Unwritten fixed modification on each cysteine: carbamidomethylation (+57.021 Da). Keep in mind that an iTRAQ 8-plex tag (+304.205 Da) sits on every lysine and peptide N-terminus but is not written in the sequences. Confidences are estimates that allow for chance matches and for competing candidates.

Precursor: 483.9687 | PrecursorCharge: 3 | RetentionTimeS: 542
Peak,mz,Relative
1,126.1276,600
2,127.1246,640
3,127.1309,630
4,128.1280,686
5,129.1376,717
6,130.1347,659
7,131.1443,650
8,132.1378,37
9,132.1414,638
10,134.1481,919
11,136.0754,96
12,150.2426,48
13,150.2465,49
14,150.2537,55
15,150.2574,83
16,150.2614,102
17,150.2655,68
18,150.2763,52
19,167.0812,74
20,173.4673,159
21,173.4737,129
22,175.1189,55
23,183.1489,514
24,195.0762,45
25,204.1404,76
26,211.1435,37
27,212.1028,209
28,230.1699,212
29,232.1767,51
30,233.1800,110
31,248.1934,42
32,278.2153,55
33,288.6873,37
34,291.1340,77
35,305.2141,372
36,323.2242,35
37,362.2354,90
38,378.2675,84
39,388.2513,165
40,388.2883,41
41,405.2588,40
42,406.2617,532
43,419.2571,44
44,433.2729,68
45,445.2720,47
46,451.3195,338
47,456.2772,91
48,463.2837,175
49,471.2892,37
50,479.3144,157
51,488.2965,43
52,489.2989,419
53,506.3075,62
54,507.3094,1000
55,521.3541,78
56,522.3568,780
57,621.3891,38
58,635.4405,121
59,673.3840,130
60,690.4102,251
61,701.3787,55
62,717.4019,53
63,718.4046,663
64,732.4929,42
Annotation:
507.3094	b2
522.3568	y2
718.4046	b4
406.2617	b1
489.2989	b2-H2O
305.2141	whole tag
451.3195	y1
690.4102	a4
479.3144	a2
635.4405	y3
378.2675	a1
701.3787	b4-NH3
732.4929	y4
Proposed peptides:
1) TTPNPIAK, probability 99%
Modifications: only the fixed ones
Chemical formula: C51[13C]14H112N16[15N]2O18
Precursor mass error: +2.1 ppm
Share of listed intensity explained: 33%
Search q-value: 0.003
Species: Saccharomyces cerevisiae

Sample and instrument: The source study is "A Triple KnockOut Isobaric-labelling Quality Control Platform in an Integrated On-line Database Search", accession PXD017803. The sample derives from Saccharomyces cerevisiae. The study presents a quality control platform for isobaric-tag (TMTpro) quantification built on a Triple Knock-Out yeast digest standard, in which knockout channels reveal ratio compression from ion interference. Labelled standard digests are acquired with different acquisition methods to compare interference and instrument performance. The digesting enzyme was trypsin. Precursors were fragmented using HCD.